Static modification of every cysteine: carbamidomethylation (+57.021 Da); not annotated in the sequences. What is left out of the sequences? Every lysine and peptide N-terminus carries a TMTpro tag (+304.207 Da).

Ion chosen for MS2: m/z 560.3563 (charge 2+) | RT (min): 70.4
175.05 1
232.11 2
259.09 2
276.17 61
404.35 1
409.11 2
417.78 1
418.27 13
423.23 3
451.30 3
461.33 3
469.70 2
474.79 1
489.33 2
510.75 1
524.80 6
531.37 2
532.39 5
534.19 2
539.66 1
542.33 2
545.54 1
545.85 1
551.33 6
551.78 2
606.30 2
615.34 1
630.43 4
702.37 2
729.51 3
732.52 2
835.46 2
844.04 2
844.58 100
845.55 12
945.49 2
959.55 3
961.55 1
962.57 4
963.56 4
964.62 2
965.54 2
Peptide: LLVVDTR, probability 98%
Chemical formula: C44[13C]7H91N11[15N]2O14
Monoisotopic mass: 1118.6984 Da
Precursor error: -0.3 ppm
Share of listed intensity explained: 72%
Bonds covered: 4 of 6
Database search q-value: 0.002
Fragment assignments: 276.17 -> y2 | 418.27 -> b1 | 630.43 -> b3 | 729.51 -> b4 | 844.58 -> b5 | 551.33 -> prec-H2O^2+ | 845.55 -> b5 isotope

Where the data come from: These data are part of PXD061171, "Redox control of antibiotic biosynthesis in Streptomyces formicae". Derived from Streptomyces formicae. Recorded for this sample: material: whole-cell biomass; medium: SFM agar; time: 5 days growth. Protease used: trypsin. Fragmentation: CID; instrument: Orbitrap Eclipse. Low-resolution MS/MS; allow 0.5 m/z on fragment masses.